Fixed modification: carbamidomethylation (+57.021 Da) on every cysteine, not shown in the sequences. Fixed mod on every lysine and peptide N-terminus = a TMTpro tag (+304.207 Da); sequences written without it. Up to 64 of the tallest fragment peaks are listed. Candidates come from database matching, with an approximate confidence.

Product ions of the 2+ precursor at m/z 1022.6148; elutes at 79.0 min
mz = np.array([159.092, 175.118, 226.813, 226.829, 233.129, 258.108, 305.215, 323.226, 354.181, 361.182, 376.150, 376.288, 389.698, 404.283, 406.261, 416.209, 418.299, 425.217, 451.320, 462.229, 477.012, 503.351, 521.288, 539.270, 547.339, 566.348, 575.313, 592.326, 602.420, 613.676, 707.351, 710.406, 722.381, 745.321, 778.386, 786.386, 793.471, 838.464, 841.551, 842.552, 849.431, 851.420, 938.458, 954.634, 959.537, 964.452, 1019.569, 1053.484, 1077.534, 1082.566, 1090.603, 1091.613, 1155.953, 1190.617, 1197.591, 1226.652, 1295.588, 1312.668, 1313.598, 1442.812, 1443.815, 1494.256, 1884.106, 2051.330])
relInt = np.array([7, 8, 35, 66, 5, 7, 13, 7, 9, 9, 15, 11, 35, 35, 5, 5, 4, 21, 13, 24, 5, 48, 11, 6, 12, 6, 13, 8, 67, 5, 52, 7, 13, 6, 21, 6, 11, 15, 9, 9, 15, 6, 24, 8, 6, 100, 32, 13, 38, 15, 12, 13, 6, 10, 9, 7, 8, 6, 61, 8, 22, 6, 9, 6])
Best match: VVVPAAIAPEINDK (0.99)
Mods: only the fixed ones
Matched intensity: 27%
Observed mass: 2043.215 Da
Peak identities: intact tag (305.215); a1 (376.288); b1 (404.283); y1 (451.320); b2 (503.351); y2 (566.348); b3 (602.420); y4 (793.471); b6 (841.551); b6 iso1 (842.552); b7 (954.634); y6 (1019.569); y7 (1090.603); y7 iso1 (1091.613); y11 (1442.812)

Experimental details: The peptides come from proteins digested with trypsin. Measurements were performed with Orbitrap Fusion Lumos as the instrument.